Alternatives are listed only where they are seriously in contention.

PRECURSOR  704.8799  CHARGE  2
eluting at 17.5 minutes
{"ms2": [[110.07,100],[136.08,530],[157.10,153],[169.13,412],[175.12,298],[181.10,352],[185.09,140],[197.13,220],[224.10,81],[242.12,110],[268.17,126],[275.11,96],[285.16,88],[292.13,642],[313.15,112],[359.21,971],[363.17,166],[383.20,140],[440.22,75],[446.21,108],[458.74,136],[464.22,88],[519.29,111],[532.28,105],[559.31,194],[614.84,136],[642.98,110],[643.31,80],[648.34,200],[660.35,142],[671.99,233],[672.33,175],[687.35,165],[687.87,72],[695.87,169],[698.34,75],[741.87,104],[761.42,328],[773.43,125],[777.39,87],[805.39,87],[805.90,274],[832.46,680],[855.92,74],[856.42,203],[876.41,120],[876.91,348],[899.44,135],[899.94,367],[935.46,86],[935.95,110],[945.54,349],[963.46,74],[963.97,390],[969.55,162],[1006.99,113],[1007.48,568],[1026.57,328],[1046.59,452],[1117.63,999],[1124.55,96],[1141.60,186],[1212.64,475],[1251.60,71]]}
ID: YQATIALEKTDR [0.99]
Modified residues: none; Molecular formula: C61H101N17O21; Precursor error: +6.7 ppm; Intensity explained: 38%; Bond coverage: 8 of 11; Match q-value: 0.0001; Source protein: Uroporphyrinogen decarboxylase (GFC01_10595, A0A6N7IS02); Location: 16-27; Precursor neutral mass: 1407.745 Da
Annotation: 136.08: immonium Y, 175.12: y(1)+, 275.11: b(2)-NH3+, 292.13: b(2)+, 363.17: b(3)+, 446.21: b(4)-H2O+, 464.22: b(4)+, 519.29: y(4)+, 559.31: y(10)++, 614.84: y(11)-NH3++, 648.34: b(6)+, 695.87: prec-H2O++, 761.42: b(7)+, 832.46: y(7)+, 945.54: y(8)+, 1046.59: y(9)+, 1117.63: y(10)+

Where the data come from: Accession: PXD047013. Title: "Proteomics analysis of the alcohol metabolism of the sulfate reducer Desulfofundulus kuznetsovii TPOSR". Sample: Desulfofundulus sp. TPOSR. Sample conditions: strain: TPOSR (DSM 110707); genome: GCF_011393055.1; material: cells; treatment: lactate (20 mM) as electron donor; time: mid-exponential phase. Cleavage enzyme: trypsin. Precursors were fragmented using HCD; instrument: Orbitrap Exploris 480.